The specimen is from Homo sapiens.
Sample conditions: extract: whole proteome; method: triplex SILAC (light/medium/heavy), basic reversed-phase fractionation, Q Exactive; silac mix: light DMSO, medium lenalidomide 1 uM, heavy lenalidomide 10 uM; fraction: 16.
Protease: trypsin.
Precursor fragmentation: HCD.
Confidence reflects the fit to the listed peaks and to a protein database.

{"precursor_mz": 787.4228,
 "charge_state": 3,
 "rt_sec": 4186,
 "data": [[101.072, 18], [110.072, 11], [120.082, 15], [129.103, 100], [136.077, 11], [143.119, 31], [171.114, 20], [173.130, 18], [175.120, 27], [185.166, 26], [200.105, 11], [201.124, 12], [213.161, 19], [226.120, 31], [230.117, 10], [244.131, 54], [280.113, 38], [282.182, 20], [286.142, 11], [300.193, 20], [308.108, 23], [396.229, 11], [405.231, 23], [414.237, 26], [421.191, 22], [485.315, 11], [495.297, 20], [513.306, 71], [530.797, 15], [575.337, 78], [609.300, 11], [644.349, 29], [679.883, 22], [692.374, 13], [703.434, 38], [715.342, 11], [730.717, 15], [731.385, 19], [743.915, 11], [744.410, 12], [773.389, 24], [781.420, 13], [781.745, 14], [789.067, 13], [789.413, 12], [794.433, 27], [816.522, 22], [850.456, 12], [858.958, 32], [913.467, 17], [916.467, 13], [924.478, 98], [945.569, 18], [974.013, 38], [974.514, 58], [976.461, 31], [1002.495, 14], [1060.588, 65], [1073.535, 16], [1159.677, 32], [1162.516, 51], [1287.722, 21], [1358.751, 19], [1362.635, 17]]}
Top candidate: GLDKVMETQAQVDELKGIMVR (99%)
Calculated mass: 2359.2240 Da | Protein match: Vesicle-associated membrane protein 7 (VAMP7, P51809) | Organism: Homo sapiens | Precursor neutral mass: 2359.247 Da | Order not shown by the fragments: G1-L2, Q11-V12, G17-I18, M19-V20
Assigned peaks:
- 175.120: y1
- 405.231: y3
- 575.337: y5
- 703.434: y6
- 816.522: y7
- 945.569: y8
- 1060.588: y9
- 530.797: y9(2+)
- 1287.722: y11
- 1358.751: y12
- 679.883: y12(2+)
- 743.915: y13(2+)
- 794.433: y14(2+)
- 858.958: y15(2+)
- 924.478: y16(2+)
- 974.013: y17(2+)
- 692.374: y18(3+)
- 730.717: y19(3+)
- 171.114: b2
- 286.142: b3
- 414.237: b4
- 513.306: b5
- 644.349: b6
- 773.389: b7
- 1002.495: b9
- 1073.535: b10
- 396.229: b4-18
- 495.297: b5-18
- 913.467: b17-17(2+)
- 143.119: a2
- 485.315: a5
- 781.420: parent-18(3+)
- 781.745: parent-17(3+)
- 200.105: int. QA
- 230.117: int. TQ
- 244.131: int. DK
- 101.072: imm Q
- 744.410: y13(2+) iso1
- 974.514: y17(2+) iso1